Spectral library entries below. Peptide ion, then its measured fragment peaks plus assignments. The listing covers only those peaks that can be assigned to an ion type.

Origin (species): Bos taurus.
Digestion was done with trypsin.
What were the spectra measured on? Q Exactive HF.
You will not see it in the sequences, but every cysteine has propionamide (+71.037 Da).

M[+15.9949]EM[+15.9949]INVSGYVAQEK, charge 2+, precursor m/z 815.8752
- 249.09 = 206 <a2>
- 277.09 = 430 <b2>
- 360.12 = 485 <b3-CH4SO>
- 387.19 = 205 <y3-NH3>
- 424.12 = 735 <b3>
- 475.25 = 529 <y4>
- 537.21 = 186 <b4>
- 557.29 = 190 <y5-NH3>
- 574.32 = 301 <y5>
- 794.40 = 370 <y7>
- 881.43 = 1000 <y8>
- 1094.55 = 548 <y10>
- 1207.62 = 238 <y11>
Match confidence: 99%

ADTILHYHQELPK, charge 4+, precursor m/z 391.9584
- 110.07 = 441 <imm. H>
- 129.10 = 869 <y1-H2O>
- 130.09 = 427 <y1-NH3>
- 147.11 = 1000 <y1>
- 159.08 = 508 <a2>
- 244.16 = 912 <y2>
- 457.74 = 329 <y7^2+>
- 526.27 = 669 <y8^2+>
- 582.81 = 637 <y9^2+>
- 751.41 = 316 <y6>
- 914.47 = 472 <y7>
Match confidence: 98%

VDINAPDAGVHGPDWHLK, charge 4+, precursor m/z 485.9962
- 147.11 = 504 <y1>
- 187.11 = 537 <a2>
- 215.10 = 586 <b2>
- 260.20 = 678 <y2>
- 343.16 = 357 <int(DIN)>
- 397.26 = 440 <y3>
- 476.90 = 514 <y13^3+>
- 477.24 = 795 <y13^3+ iso1>
- 583.34 = 469 <y4>
- 666.33 = 756 <y12^2+>
- 714.85 = 875 <y13^2+>
- 852.43 = 1000 <y7>
- 989.49 = 391 <y8>
Match confidence: 99%